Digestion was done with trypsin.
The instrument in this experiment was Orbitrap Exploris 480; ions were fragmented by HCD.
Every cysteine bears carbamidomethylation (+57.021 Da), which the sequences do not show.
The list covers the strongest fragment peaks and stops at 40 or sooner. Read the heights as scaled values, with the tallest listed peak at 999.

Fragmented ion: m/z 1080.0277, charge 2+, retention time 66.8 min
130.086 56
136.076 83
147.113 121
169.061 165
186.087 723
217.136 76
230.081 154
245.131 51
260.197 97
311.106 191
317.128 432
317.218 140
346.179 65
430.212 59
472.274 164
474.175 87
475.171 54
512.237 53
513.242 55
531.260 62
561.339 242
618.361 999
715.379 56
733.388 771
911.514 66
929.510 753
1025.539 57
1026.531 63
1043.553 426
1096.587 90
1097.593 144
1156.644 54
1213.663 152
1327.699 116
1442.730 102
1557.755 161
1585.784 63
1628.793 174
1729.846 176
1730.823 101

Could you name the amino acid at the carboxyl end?
Lysine (K).

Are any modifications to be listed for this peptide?
Affirmative: deamidation on N15.

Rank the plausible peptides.
GQMLTADDNGINPVN[+0.9840]GPFGIK
P(correct): 99%
Could also be: n/a

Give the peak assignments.
y1-NH3	130.086
y1	147.113
b2-NH3	169.061
b2	186.087
ML-CO internal	217.136
ML internal	245.131
y2	260.197
b3	317.128
y3	317.218
MLT internal	346.179
b4	430.212
b5	531.260
y5	561.339
y6	618.361
y7	733.388
y9	929.510
y10-NH3	1026.531
y10	1043.553
y11	1156.644
y12	1213.663
y13	1327.699
y14	1442.730
y15	1557.755
y16	1628.793
y17	1729.846

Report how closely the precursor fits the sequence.
The calculated m/z is 1080.0255, so the error is +2.0 ppm.

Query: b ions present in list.
b2, b3, b4 and b5.

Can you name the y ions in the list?
y1, y2, y3, y5, y6, y7, y9, y10, y11, y12, y13, y14, y15, y16 and y17.